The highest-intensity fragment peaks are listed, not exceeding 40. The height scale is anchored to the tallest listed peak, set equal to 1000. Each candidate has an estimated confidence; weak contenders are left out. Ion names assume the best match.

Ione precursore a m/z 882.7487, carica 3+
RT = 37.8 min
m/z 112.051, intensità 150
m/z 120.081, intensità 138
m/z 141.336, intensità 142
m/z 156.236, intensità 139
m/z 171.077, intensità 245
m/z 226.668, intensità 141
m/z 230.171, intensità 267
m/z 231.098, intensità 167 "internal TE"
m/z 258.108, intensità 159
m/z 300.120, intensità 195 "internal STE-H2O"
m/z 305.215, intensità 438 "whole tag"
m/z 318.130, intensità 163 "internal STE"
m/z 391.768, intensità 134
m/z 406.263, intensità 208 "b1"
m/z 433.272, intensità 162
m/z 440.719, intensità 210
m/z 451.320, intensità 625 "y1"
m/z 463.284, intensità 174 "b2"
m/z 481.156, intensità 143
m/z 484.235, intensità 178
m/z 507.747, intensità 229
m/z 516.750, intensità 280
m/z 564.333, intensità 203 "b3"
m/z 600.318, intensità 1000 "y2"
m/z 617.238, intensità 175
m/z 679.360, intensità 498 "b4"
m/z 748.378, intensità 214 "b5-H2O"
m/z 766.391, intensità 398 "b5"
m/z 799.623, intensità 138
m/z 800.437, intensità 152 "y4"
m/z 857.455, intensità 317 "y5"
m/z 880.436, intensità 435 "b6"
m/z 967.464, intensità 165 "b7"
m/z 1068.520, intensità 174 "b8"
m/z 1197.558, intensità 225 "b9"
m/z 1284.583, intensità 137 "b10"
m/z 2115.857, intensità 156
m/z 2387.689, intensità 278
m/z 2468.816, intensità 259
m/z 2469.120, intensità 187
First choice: (+304.21)-TGTDSNSTESSETSTGSLC(+45.99)K(+304.21) (99%)
Mods: a TMTpro tag on the N-terminus, methylthio (MMTS) blocking on C19 and a TMTpro tag on K20; Calculated monoisotopic mass: 2645.2293 Da; Bonds covered: 14 of 19; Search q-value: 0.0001; Organism: Homo sapiens; Precursor neutral mass: 2645.224 Da

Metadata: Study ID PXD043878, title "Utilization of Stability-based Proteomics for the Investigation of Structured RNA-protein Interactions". Organism(s): Homo sapiens. Digested with trypsin. Peptides were fragmented with HCD and the spectra were recorded on Orbitrap Exploris 480.